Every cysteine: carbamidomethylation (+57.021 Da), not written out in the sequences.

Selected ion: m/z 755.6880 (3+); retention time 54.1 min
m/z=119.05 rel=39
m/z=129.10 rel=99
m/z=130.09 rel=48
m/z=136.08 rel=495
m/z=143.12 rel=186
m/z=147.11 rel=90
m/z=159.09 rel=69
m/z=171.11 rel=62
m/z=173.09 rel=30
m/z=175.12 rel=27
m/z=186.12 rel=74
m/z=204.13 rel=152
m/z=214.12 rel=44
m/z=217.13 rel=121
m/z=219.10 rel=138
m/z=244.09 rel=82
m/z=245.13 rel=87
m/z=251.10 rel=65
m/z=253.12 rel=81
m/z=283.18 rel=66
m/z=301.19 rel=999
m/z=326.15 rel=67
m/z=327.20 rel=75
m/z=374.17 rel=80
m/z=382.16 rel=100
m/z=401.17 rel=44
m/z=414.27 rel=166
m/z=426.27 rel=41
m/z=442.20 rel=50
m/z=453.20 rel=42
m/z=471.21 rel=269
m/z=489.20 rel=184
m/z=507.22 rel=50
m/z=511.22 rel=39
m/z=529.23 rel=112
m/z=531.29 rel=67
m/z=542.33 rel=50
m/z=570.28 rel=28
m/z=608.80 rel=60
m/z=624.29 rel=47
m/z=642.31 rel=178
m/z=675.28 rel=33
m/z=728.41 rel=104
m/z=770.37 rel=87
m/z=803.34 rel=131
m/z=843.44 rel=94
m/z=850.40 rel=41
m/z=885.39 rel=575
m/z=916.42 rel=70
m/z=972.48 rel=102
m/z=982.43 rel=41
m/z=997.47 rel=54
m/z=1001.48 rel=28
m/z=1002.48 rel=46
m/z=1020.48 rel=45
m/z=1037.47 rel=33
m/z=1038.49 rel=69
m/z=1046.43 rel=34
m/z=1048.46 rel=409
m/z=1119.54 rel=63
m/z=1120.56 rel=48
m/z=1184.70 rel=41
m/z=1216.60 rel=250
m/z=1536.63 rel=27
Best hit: (ac)-GLDDSLQDYPFEDWQLPGK
ID confidence: 90%
Chemical formula: C103H145N23O35
Monoisotopic mass: 2264.0273 Da
Peak assignments: 129.10 y1-H2O | 130.09 y1-NH3 | 136.08 immonium Y | 147.11 y1 | 159.09 immonium W | 186.12 y2-H2O | 204.13 y2 | 283.18 y3-H2O | 301.19 y3 | 374.17 internal PFE | 414.27 y4 | 489.20 internal PFED | 542.33 y5 | 608.80 y10²⁺ | 675.28 internal PFEDW | 728.41 y6 | 803.34 internal PFEDWQ | 843.44 y7 | 972.48 y8 | 1119.54 y9 | 1216.60 y10

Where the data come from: Sample species: Homo sapiens. The proteins had been digested by trypsin. MS2 fragmentation method: HCD.